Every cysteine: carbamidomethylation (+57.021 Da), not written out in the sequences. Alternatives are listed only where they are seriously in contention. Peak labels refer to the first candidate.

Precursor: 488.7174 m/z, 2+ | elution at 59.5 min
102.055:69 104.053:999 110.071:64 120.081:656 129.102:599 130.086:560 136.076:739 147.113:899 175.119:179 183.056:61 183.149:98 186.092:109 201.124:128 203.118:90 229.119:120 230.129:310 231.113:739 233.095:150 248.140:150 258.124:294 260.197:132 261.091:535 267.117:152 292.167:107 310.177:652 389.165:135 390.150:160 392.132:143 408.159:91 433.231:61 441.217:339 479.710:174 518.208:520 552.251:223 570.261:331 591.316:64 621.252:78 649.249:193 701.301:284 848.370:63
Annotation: y1 +K at 147.113 | y2 +Y at 310.177 | y3 +M at 441.217 | y4 +E at 570.261 | y5 +M at 701.301 | y6 +F at 848.370 | y1-H2O at 129.102 | y1-NH3 at 130.086 | y2-H2O at 292.167 | y4-H2O at 552.251 | b2-H2O at 258.124 | b3-H2O at 389.165 | b3-NH3 at 390.150 | b4-H2O at 518.208 | b5-H2O at 649.249 | a2 at 248.140 | precursor-H2O²⁺ at 479.710 | int ME-CO at 233.095 | int ME at 261.091 | int MEM at 392.132 | int FME at 408.159 | immonium E at 102.055 | immonium M at 104.053 | immonium F at 120.081 | immonium Y at 136.076
Suggested sequence: QFMEMYK
Confidence: very high, 99%
Modified residues: none; Molecular formula: C44H65N9O12S2; Theoretical neutral mass: 975.4194 Da; Precursor mass error: +0.9 ppm; Bonds covered: 6 of 6; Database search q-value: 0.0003; Observed mass: 975.420 Da; Order not fixed by the main ion series: none

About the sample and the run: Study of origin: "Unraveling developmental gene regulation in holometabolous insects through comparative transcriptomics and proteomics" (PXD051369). The sample derives from Bombyx mori. The sample was digested using trypsin. MS2 spectra: HCD, acquired on Orbitrap Exploris 480.